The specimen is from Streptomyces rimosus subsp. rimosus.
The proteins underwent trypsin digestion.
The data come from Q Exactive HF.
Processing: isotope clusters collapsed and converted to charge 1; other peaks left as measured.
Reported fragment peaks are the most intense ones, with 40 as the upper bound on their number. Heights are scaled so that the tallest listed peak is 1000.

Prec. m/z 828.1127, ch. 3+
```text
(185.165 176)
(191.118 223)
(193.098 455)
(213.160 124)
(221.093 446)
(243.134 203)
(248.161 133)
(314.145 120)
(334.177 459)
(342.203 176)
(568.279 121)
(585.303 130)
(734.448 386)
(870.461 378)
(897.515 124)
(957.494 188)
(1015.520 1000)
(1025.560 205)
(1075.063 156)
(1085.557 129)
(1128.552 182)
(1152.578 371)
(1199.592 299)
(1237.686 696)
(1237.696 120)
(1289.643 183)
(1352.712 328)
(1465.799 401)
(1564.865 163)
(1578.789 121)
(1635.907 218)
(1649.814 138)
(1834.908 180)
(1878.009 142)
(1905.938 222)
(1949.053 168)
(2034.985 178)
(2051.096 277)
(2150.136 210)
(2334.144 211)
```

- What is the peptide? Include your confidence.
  {"GYIVTANQAVIDPDKYPYLLTK": 0.99}

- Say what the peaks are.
  y10 1237.686
b3 334.177
a2 193.098
b2 221.093
y12 1465.799
y6 734.448
y11 1352.712
y14 1635.907
y18(2+) 1025.560
internal-IV-28 185.165
y17 1949.053
y13 1564.865
y16 1878.009
y2 248.161
y7 897.515
internal-IV 213.160
internal-ANQ 314.145

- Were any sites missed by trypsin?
  Yes: after K15 (1 in all).

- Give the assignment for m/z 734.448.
  m/z 734.448 is identified as y6, representing the last 6 residues (PYLLTK), charge 1+.

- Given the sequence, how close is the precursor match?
  The error is +0.3 ppm relative to the theoretical m/z of 828.1125.

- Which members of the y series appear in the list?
  y2, y6, y7, y10, y11, y12, y13, y14, y16, y17 and y18.